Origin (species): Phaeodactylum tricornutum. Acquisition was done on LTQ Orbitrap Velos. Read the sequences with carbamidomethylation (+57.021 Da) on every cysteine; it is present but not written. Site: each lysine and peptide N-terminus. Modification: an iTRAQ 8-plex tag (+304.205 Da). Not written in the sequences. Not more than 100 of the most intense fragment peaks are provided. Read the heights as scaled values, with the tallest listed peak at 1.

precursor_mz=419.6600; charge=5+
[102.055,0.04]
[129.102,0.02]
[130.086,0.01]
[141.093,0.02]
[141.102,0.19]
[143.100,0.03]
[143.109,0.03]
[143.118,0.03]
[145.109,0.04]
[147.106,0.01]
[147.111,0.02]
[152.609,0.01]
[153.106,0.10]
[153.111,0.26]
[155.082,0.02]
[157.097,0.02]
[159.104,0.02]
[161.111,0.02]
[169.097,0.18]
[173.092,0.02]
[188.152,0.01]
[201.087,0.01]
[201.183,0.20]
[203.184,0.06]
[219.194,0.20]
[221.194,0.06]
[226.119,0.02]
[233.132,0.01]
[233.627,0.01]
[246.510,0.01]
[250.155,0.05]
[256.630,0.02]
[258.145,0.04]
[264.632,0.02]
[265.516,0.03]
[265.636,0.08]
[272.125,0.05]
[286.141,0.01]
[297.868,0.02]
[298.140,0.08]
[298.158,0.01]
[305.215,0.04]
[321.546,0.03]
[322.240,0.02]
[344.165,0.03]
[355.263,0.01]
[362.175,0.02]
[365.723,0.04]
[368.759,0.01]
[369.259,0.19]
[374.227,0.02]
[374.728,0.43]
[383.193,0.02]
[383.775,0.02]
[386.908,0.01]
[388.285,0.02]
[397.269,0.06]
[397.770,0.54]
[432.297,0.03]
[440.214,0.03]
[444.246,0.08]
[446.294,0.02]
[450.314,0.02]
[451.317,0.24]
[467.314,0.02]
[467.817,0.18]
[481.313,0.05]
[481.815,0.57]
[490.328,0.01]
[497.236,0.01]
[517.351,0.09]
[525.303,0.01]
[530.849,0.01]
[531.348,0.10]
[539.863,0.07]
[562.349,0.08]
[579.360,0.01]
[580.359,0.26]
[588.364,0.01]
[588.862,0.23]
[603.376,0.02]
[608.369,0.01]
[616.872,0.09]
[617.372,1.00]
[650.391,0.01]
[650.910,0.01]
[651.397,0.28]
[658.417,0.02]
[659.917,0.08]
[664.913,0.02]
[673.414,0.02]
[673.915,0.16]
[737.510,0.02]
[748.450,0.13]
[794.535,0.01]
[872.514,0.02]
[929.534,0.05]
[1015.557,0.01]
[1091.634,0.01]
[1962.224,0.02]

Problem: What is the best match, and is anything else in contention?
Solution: KGPAVDGLPAEK
Certainty: 99%

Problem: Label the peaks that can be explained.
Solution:
102.055,imm E
141.102,int(PA-CO)
155.082,int(GP)
169.097,int(PA)
173.092,int(AE-CO)
201.087,int(AE)
226.119,int(GPA)
272.125,int(VDG)
286.141,int(AVD)
298.140,int(PAE)
305.215,intact tag
365.723,y4-H2O++
369.259,b1++
374.728,y4++
383.193,int(PAVD)
397.770,b2++
440.214,int(PAVDG)
446.294,b3++
451.317,y1+
481.815,b4++
531.348,b5++
562.349,y2-H2O+
580.359,y2+
588.862,b6++
608.369,b7-H2O++
617.372,b7++
651.397,y3+
664.913,b8-H2O++
673.915,b8++
737.510,b1+
748.450,y4+
794.535,b2+

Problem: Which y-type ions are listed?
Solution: y1, y2, y3 and y4.